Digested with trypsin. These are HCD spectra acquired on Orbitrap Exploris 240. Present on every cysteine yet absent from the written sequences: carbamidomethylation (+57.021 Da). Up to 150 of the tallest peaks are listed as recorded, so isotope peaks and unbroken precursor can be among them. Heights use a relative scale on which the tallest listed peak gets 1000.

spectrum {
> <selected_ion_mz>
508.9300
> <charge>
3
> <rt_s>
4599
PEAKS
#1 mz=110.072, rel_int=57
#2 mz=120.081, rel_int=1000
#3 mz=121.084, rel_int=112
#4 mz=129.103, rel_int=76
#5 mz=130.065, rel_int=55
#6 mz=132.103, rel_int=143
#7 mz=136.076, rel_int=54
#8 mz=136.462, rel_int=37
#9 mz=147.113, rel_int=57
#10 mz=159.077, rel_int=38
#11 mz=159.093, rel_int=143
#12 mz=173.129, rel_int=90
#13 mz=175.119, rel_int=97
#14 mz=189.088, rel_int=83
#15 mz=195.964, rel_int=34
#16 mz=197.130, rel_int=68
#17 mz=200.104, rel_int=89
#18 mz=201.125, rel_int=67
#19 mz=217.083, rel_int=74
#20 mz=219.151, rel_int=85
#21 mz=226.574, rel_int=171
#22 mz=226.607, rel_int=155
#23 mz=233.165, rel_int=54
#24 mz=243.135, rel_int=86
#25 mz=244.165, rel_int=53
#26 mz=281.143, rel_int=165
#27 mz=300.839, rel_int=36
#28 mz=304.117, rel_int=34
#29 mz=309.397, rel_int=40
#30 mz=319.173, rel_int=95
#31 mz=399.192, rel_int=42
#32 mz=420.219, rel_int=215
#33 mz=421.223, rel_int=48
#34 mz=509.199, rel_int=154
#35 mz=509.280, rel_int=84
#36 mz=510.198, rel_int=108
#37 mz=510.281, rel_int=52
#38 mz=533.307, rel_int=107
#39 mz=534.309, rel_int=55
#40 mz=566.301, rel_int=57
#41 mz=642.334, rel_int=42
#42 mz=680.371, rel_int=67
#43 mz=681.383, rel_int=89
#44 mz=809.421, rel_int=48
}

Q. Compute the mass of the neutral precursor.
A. 1523.768 Da, where the mass equals 3 times (m/z − 1.00728).

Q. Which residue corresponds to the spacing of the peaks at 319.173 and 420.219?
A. The residue matching the gap of 101.046 is threonine (T), residue mass 101.048.

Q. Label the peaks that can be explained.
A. 175.119 y1, 319.173 y3, 420.219 y4, 533.307 y5, 680.371 y6, 809.421 y7, 217.083 b2, 304.117 b3, 399.192 b4-H2O, 189.088 a2, 159.077 int(TG), 173.129 int(SI-CO), 201.125 int(SI), 243.135 int(IE), 120.081 imm F, 159.093 imm W, 121.084 imm F 13C, 421.223 y4 13C, 534.309 y5 13C

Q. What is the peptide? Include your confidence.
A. SESIWIEFITGSR
Match probability: 99%

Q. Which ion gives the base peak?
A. That peak, m/z 120.081, is imm F: the immonium ion of phenylalanine.

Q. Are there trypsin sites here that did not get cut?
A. No missed cleavages.

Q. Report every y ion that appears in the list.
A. y1, y3, y4, y5, y6 and y7.